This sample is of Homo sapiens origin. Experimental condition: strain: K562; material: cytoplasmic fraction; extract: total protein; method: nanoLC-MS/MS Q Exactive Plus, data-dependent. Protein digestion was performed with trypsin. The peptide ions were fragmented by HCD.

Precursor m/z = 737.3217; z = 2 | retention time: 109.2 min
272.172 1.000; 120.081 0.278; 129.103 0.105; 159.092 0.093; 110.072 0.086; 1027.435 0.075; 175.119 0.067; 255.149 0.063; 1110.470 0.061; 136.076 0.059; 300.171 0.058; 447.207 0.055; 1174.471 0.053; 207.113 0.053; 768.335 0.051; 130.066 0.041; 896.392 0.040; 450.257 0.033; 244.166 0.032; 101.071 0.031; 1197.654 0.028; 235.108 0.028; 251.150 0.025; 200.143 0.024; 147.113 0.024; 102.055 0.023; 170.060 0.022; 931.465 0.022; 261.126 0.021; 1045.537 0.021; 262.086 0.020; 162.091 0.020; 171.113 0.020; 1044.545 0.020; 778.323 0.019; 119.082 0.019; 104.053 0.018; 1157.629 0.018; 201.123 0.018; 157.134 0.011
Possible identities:
1. WLM[+15.9949]MQSYMDPR, probability 0.99
Formula: C64H96N16O18S3
Monoisotopic mass: 1472.6251 Da
Intensity explained: 63%
Bond coverage: 6 of 10
Source protein: Protein PRRC2C (PRRC2C, Q9Y520)
Protein's organism: Homo sapiens
Precursor neutral mass: 1472.629 Da
Labelled peaks: 272.17 -> y2; 159.09 -> imm W; 1027.44 -> y8; 175.12 -> y1; 255.15 -> y2-NH3; 1110.47 -> y9-CH4SO; 136.08 -> imm Y; 300.17 -> b2; 447.21 -> b3; 1174.47 -> y9; 768.34 -> y6; 896.39 -> y7; 101.07 -> imm Q; 261.13 -> int(LM[+15.9949]); 104.05 -> imm M